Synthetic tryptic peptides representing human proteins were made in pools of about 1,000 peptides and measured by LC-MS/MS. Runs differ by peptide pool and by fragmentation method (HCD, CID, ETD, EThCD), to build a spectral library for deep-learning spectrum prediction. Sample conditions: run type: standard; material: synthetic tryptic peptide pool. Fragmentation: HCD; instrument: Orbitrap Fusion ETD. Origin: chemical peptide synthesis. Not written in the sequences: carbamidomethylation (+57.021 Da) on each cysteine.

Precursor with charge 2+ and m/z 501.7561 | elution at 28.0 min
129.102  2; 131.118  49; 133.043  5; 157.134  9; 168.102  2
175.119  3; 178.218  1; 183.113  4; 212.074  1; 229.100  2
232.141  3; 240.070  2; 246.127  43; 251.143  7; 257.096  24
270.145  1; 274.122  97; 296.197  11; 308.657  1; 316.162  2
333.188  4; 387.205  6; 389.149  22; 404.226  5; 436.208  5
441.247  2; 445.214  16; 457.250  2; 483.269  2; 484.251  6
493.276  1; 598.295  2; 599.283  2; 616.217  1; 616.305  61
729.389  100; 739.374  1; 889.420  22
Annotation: 133.043 [imm C(cam)], 175.119 [y1+], 232.141 [y2+], 246.127 [a2+], 251.143 [y5++], 270.145 [int. PAT], 274.122 [b2+], 308.657 [y6++], 316.162 [y3-NH3+], 333.188 [y3+], 387.205 [b3+], 389.149 [int. CLD], 404.226 [y4+], 436.208 [y8-H2O++], 445.214 [y8++], 483.269 [y5-H2O+], 484.251 [y5-NH3+], 598.295 [y6-H2O+], 599.283 [b5+], 616.305 [y6+], 729.389 [y7+], 889.420 [y8+]
ID: LCLDPATGR
ID confidence: very strong
Alternative assignments: none
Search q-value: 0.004 | Observed mass: 1001.498 Da